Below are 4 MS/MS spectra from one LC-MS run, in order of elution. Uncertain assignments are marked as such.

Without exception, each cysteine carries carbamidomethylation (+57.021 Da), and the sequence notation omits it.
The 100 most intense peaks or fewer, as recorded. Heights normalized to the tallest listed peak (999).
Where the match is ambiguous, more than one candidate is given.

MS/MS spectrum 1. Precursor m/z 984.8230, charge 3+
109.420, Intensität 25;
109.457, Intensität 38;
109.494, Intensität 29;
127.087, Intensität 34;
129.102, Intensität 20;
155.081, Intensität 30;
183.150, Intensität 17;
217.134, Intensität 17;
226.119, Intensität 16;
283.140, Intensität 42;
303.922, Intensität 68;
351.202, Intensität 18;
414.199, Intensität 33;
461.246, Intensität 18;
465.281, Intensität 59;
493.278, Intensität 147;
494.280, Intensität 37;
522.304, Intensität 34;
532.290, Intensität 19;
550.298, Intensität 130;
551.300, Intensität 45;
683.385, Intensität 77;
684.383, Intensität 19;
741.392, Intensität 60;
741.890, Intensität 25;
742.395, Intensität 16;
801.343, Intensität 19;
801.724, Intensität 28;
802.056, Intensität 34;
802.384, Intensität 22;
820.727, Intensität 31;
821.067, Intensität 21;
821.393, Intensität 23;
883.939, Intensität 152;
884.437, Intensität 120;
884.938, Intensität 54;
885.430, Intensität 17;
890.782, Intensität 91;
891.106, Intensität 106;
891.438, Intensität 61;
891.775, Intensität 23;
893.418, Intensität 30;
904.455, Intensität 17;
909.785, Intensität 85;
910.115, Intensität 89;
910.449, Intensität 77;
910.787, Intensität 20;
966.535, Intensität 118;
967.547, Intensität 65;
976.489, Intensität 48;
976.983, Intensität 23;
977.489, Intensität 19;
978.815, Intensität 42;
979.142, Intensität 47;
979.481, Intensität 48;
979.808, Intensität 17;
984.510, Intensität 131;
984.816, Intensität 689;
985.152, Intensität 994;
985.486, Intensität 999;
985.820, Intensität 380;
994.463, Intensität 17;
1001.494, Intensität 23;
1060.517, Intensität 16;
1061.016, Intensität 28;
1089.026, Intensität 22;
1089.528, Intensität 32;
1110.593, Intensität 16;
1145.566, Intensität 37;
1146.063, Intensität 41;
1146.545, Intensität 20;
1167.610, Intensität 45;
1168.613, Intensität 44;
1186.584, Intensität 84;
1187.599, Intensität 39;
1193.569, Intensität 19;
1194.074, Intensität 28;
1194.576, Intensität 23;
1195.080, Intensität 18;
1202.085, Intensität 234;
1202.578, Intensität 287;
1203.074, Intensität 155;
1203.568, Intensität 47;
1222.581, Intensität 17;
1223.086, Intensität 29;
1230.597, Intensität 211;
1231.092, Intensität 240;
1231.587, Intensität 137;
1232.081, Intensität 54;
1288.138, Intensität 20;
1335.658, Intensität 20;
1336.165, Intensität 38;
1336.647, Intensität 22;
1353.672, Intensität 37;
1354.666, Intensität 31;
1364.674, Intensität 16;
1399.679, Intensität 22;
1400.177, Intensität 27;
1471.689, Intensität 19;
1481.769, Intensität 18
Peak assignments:
| m/z | ion |
|---|---|
| 683.39 | y7 |
| 966.54 | y10 |
| 1110.59 | y12 |
| 1167.61 | y13 |
| 1353.67 | y15 |
| 1481.77 | y16 |
| 741.39 | y16++ |
| 883.94 | y19++ |
| 976.49 | y21++ |
| 1060.52 | y23++ |
| 1089.03 | y24++ |
| 1145.57 | y25++ |
| 1202.09 | y26++ |
| 1230.60 | y27++ |
| 1335.66 | y29++ |
| 909.79 | y30+++ |
| 1399.68 | y31++ |
| 155.08 | b2 |
| 226.12 | b3 |
| 283.14 | b4 |
| 493.28 | b6 |
| 550.30 | b7 |
| 1001.49 | b12 |
| 1186.58 | b14 |
| 1471.69 | b17 |
| 893.42 | b20++ |
| 1336.65 | y15-NH3 |
| 532.29 | b7-H2O |
| 127.09 | a2 |
| 465.28 | a6 |
| 522.30 | a7 |
| 978.82 | parent-H2O+++ |
| 984.82 | parent+++ |
| 414.20 | internal P[+15.9949]GDK |
| 494.28 | b6 M+1 |
| 551.30 | b7 M+1 |
| 684.38 | y7 M+1 |
| 741.89 | y16++ M+1 |
| 742.40 | y16++ M+2 |
| 884.44 | y19++ M+1 |
| 884.94 | y19++ M+2 |
| 910.12 | y30+++ M+1 |
| 910.45 | y30+++ M+2 |
| 910.79 | y30+++ M+3 |
| 967.55 | y10 M+1 |
| 976.98 | y21++ M+1 |
| 977.49 | y21++ M+2 |
| 979.14 | parent-H2O+++ M+1 |
| 979.48 | parent-H2O+++ M+2 |
| 979.81 | parent-H2O+++ M+3 |
| 985.15 | parent+++ M+1 |
| 985.49 | parent+++ M+2 |
| 985.82 | parent+++ M+3 |
| 1061.02 | y23++ M+1 |
| 1089.53 | y24++ M+1 |
| 1146.06 | y25++ M+1 |
| 1168.61 | y13 M+1 |
| 1202.58 | y26++ M+1 |
| 1203.07 | y26++ M+2 |
| 1203.57 | y26++ M+3 |
| 1231.09 | y27++ M+1 |
| 1231.59 | y27++ M+2 |
| 1232.08 | y27++ M+3 |
| 1336.17 | y29++ M+1 |
| 1354.67 | y15 M+1 |
| 1400.18 | y31++ M+1 |
Match: GPAGPIGP[+15.9949]P[+15.9949]GPAGQP[+15.9949]GDKGEGGSP[+15.9949]GLP[+15.9949]GIAGPR
Chance of being right: 75%
Other candidates: nothing close

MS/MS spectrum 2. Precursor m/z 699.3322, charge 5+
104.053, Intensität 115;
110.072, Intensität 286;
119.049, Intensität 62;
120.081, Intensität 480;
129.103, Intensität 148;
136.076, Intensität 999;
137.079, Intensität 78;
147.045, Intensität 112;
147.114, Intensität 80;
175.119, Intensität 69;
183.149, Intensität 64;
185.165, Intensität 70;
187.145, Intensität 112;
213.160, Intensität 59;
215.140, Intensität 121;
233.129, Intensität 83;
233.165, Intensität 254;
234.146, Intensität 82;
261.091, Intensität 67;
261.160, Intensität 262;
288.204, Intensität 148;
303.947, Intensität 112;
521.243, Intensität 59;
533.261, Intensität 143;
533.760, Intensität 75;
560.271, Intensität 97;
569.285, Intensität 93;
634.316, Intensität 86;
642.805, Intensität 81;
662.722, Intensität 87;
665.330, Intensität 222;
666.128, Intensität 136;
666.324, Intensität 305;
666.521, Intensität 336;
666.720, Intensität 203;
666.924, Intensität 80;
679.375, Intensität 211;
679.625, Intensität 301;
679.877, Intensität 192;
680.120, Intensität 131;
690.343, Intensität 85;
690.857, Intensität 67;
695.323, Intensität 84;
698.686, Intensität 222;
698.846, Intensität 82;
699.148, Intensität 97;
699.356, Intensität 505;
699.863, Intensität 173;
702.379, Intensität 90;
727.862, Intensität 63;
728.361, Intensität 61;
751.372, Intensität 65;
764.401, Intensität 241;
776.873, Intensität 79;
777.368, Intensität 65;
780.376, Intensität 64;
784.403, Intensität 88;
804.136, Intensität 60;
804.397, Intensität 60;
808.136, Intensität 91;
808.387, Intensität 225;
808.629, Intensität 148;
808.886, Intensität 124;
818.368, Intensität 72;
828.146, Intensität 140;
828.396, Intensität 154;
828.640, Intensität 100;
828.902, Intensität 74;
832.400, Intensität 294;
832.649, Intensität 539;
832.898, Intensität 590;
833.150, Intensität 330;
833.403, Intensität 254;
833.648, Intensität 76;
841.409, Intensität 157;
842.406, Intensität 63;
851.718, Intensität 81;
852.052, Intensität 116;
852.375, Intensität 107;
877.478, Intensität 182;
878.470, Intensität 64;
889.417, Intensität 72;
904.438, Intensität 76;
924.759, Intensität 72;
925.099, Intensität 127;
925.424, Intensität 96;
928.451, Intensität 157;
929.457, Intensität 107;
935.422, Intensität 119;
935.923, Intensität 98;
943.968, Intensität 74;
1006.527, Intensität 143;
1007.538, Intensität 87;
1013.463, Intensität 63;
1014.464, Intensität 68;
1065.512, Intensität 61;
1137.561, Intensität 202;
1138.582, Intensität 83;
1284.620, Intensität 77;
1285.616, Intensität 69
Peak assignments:
| m/z | ion |
|---|---|
| 147.11 | y1 |
| 776.87 | y14++ |
| 935.42 | y17++ |
| 1065.51 | y19++ |
| 904.44 | b7 |
| 1014.46 | b17++ |
| 129.10 | y1-H2O |
| 832.40 | b14-NH3++ |
| 104.05 | Imm-M |
| 110.07 | Imm-H |
| 120.08 | Imm-F |
| 136.08 | Imm-Y |
| 137.08 | Imm-Y M+1 |
| 777.37 | y14++ M+1 |
| 935.92 | y17++ M+1 |
Match: FRCPETLFQPSFIGMESAGIHETTYN[+0.9840]SIMK
Chance of being right: 30%
Other candidates: nothing close

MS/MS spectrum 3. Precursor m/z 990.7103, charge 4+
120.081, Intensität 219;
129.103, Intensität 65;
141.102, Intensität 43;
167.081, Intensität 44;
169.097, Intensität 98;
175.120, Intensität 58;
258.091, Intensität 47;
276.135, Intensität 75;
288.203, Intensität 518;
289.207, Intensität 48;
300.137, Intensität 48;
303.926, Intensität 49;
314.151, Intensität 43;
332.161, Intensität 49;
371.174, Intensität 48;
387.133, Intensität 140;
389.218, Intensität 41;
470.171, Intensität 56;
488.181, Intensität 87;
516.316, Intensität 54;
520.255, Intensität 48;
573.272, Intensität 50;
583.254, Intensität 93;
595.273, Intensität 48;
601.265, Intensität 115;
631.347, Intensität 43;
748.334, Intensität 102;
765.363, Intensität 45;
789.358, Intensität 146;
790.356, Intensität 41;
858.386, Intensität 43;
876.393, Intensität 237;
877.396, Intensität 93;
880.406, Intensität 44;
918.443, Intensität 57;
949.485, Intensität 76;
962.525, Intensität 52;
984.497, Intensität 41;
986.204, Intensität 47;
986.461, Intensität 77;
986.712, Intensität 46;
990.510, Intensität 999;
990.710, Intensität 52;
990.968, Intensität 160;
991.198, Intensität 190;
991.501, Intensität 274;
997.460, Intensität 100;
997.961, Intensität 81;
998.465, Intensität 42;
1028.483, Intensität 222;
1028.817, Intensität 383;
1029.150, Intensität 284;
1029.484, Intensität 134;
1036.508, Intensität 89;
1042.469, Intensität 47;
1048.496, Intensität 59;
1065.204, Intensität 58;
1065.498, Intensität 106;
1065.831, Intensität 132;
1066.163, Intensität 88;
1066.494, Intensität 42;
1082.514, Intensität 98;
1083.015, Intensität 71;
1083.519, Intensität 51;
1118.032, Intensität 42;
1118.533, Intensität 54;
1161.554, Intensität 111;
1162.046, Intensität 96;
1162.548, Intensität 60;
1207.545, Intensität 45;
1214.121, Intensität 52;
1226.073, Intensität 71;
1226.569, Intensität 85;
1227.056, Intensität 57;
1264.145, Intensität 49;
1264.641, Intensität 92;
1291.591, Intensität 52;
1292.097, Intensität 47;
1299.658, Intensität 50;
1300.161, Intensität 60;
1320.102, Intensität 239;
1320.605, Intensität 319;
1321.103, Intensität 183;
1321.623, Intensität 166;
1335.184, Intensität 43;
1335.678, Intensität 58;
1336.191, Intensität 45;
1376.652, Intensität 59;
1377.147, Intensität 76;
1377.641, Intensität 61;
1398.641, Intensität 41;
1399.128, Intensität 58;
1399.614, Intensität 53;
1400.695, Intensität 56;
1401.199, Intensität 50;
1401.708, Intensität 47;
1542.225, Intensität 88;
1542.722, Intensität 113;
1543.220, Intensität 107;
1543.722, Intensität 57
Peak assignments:
| m/z | ion |
|---|---|
| 175.12 | y1 |
| 288.20 | y2 |
| 516.32 | y4 |
| 631.35 | y5 |
| 258.09 | b2 |
| 387.13 | b3 |
| 488.18 | b4 |
| 601.27 | b5 |
| 748.33 | b6 |
| 876.39 | b7 |
| 1207.55 | b10 |
| 1048.50 | y8-H2O |
| 470.17 | b4-H2O |
| 583.25 | b5-H2O |
| 858.39 | b7-H2O |
| 1042.47 | b9-H2O |
| 573.27 | a5 |
| 986.20 | parent-H2O++++ |
| 990.71 | parent++++ |
| 1320.61 | parent+++ |
| 314.15 | internal PSF-H2O |
| 332.16 | internal PSF |
| 389.22 | internal LFQ |
| 120.08 | Imm-F |
| 289.21 | y2 M+1 |
| 877.40 | b7 M+1 |
| 986.46 | parent-H2O++++ M+1 |
| 986.71 | parent-H2O++++ M+2 |
| 990.97 | parent++++ M+1 |
Match: CPETLFQPSFIGMESAGIHETTYN[-17.0265]SIM[+15.9949]KCDIDIR
Chance of being right: 25%
Other candidates: nothing close

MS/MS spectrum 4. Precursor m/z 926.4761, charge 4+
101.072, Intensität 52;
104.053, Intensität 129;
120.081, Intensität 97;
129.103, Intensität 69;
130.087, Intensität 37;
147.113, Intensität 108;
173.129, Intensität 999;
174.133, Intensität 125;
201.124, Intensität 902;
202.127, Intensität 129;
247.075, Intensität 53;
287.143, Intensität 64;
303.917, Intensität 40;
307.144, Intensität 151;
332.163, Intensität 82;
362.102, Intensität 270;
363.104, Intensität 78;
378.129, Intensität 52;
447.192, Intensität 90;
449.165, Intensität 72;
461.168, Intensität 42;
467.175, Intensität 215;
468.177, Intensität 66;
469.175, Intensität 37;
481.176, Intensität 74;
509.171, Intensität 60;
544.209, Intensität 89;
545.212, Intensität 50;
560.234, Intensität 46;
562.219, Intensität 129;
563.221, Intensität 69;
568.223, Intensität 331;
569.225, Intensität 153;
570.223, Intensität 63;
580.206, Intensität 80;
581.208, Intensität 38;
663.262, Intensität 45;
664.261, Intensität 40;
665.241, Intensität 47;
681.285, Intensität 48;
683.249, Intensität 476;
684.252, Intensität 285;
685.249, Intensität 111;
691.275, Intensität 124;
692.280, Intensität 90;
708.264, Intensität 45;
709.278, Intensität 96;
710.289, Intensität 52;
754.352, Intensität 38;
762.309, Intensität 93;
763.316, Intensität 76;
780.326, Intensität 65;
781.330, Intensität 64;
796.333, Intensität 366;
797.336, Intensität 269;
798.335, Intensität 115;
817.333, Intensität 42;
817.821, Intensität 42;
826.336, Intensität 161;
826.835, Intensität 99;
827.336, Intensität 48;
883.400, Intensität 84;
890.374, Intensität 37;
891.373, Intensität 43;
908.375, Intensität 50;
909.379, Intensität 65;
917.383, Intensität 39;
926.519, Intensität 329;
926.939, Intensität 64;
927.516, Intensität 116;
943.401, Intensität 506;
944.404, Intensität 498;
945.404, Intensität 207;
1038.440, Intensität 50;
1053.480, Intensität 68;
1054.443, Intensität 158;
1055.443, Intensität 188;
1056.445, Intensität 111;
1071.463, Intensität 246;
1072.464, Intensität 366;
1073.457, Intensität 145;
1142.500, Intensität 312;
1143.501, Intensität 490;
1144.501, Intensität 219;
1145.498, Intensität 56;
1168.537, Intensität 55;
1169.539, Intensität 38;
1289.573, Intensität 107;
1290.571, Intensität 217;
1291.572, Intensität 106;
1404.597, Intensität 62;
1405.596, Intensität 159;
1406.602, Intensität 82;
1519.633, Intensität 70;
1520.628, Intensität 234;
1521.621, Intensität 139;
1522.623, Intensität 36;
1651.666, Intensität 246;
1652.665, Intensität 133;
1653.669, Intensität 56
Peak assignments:
| m/z | ion |
|---|---|
| 147.11 | y1 |
| 754.35 | y7 |
| 883.40 | y8 |
| 129.10 | y1-H2O |
| 130.09 | y1-NH3 |
| 101.07 | Imm-Q |
| 120.08 | Imm-F |
Match: LNKPFLFDTKPLIVQ[+0.9840]YEVNFQNGIECGGAYVK
Chance of being right: 40%
Other candidates: LNKPFLFDTKPLIVQYEVNFQN[+0.9840]GIECGGAYVK 30%

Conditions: Taxonomy: Mus musculus. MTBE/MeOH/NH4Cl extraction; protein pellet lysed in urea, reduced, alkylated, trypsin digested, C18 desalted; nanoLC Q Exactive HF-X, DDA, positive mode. Cleavage enzyme: trypsin. Mass spectrometer Q Exactive HF-X, fragmentation HCD.